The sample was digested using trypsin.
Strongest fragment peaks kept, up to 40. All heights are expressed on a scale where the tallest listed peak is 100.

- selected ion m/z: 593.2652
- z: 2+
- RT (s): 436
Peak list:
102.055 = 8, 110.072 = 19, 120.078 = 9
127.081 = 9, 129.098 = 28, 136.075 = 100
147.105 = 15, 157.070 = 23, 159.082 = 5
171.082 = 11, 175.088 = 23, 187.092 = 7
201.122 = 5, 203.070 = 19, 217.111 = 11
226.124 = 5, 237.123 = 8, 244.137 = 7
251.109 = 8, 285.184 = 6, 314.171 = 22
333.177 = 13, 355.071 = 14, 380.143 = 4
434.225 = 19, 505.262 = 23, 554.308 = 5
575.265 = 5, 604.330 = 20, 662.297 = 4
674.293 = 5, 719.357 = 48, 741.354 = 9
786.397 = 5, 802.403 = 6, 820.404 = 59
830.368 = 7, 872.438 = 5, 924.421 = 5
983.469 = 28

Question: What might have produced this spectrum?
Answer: SDYTDVATGEK (prob. 0.99)

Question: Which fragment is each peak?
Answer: 333.18 [y3+] | 434.23 [y4+] | 505.26 [y5+] | 604.33 [y6+] | 719.36 [y7+] | 820.40 [y8+] | 983.47 [y9+] | 380.14 [int DYT] | 102.06 [imm(E)] | 136.08 [imm(Y)]